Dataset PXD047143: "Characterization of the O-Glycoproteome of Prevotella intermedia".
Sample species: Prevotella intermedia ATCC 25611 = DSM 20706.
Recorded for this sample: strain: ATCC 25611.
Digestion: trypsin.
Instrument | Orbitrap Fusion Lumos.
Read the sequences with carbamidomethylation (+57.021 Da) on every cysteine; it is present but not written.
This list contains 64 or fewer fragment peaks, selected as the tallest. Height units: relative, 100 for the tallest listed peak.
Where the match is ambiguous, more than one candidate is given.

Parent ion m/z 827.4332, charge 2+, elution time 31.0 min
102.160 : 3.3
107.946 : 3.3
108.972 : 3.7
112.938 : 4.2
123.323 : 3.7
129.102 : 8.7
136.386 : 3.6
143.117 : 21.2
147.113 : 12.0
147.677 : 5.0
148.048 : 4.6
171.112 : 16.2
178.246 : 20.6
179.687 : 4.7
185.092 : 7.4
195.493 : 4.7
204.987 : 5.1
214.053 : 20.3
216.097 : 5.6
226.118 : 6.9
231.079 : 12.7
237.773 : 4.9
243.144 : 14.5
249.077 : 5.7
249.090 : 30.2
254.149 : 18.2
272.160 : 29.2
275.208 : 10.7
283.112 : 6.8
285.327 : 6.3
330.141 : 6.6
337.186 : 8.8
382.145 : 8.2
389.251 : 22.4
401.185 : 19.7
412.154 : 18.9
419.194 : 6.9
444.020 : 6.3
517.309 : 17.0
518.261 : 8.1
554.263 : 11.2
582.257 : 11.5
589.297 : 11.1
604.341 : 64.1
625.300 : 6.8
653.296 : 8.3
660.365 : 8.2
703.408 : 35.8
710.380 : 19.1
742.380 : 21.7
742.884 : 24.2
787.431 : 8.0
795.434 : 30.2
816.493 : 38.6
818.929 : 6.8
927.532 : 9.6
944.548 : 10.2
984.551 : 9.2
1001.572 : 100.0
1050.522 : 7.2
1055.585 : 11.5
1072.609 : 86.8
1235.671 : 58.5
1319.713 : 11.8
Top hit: GITM[Oxidation]YAGQLVSQNKK 99%
Mods: oxidation on M4
Calculated mass: 1652.8556 Da
Explained intensity: 84%
Bonds covered: 13 of 14
Order taken from the database: G1-I2
Annotated peaks: 147.113 y1; 275.208 y2; 389.251 y3; 517.309 y4; 604.341 y5; 703.408 y6; 816.493 y7; 944.548 y8; 1001.572 y9; 1072.609 y10; 1235.671 y11; 742.380 y13²⁺; 171.112 b2; 272.160 b3; 419.194 b4; 582.257 b5; 653.296 b6; 1050.522 b10; 129.102 y1-H2O; 927.532 y8-NH3; 984.551 y9-NH3; 1055.585 y10-NH3; 710.380 y13-CH4SO²⁺; 254.149 b3-H2O; 401.185 b4-H2O; 518.261 b5-CH4SO; 589.297 b6-CH4SO; 143.117 a2; 554.263 a5; 625.300 a6; 795.434 prec-CH4SO²⁺; 818.929 prec-NH3²⁺; 216.097 int(SQ); 231.079 int(TM[Oxidation]-H2O); 243.144 int(NK); 249.090 int(TM[Oxidation]); 330.141 int(SQN); 382.145 int(M[Oxidation]YA); 412.154 int(TM[Oxidation]Y); 742.884 y13²⁺ isotope